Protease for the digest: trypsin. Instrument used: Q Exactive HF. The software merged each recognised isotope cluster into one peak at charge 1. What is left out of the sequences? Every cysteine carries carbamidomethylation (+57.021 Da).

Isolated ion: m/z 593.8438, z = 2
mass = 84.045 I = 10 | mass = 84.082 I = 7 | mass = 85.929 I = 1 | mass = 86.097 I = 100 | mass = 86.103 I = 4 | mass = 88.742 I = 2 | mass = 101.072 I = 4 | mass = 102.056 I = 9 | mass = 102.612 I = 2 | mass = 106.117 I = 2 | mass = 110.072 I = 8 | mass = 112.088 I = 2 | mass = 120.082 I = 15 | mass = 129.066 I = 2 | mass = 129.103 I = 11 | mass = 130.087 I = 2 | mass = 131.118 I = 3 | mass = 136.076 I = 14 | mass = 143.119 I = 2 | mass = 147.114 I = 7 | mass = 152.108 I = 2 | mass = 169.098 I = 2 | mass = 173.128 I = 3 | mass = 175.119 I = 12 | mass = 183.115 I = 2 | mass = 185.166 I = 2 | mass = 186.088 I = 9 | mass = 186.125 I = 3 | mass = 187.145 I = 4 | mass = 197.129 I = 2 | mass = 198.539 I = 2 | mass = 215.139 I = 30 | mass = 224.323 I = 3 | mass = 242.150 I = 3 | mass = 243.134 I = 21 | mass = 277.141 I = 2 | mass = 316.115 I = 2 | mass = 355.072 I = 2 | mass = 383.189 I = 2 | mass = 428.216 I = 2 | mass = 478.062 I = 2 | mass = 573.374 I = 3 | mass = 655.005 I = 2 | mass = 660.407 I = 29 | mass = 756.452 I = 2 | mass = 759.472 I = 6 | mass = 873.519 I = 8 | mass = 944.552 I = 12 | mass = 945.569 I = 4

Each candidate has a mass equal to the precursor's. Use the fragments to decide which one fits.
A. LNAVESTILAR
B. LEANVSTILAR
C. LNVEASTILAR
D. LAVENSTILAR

Option: B; peptide: LEANVSTILAR. Matching b and y ions: 3 for A, 8 for B, 3 for C and 3 for D.

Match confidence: 99%
Peaks accounted for: 86.097 = L/I immonium, 215.139 = a_2, 660.407 = y_6, 243.134 = b_2, 175.119 = y_1, 944.552 = y_9, 84.045 = E-H2O immonium, 102.056 = E immonium, 186.088 = internal AN, 873.519 = y_8, 759.472 = y_7, 573.374 = y_5, 428.216 = b_4, 112.088 = R-NH3 immonium